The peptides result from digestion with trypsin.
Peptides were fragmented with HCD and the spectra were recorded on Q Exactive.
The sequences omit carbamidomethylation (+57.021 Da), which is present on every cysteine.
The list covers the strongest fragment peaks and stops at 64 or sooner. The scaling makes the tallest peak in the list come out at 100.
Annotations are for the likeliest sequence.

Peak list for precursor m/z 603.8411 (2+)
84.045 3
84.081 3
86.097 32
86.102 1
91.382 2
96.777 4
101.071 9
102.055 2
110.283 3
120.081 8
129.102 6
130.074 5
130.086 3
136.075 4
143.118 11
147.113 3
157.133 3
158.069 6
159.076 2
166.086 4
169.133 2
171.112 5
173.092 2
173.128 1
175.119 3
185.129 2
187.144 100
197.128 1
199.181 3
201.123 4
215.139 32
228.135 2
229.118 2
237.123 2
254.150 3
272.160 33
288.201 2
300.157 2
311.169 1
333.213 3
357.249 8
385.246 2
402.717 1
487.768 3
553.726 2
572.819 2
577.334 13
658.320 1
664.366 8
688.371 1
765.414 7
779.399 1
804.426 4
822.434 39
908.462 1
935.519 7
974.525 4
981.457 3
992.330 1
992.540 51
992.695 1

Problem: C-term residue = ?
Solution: Lysine, i.e. K.

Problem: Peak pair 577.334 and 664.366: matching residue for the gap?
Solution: Here the gap is 87.032, a match for serine (S) with its residue mass of 87.032.

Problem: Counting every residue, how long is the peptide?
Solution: Number of residues: 12.

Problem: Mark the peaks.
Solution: y1+ at 147.113 | y3+ at 333.213 | y5+ at 577.334 | y6+ at 664.366 | y7+ at 765.414 | y8+ at 822.434 | y9+ at 935.519 | y10+ at 992.540 | b2+ at 215.139 | b3+ at 272.160 | b4+ at 385.246 | y1-H2O+ at 129.102 | y1-NH3+ at 130.086 | y8-H2O+ at 804.426 | y8-H2O++ at 402.717 | y10-H2O+ at 974.525 | y10-H2O++ at 487.768 | b2-H2O+ at 197.128 | b3-H2O+ at 254.150 | a2+ at 187.144 | a4+ at 357.249 | internal-LG-CO at 143.118 | internal-GT at 159.076 | internal-LG at 171.112 | internal-GLG at 228.135 | immonium K-NH3 at 84.081 | immonium L/I at 86.097 | immonium F at 120.081

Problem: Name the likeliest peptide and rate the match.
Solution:
1. TLGLGTSPFSVK - secure

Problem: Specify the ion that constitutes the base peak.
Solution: The signal at m/z 187.144 corresponds to a2+, namely the first 2 residues (TL), charge 1+, minus CO.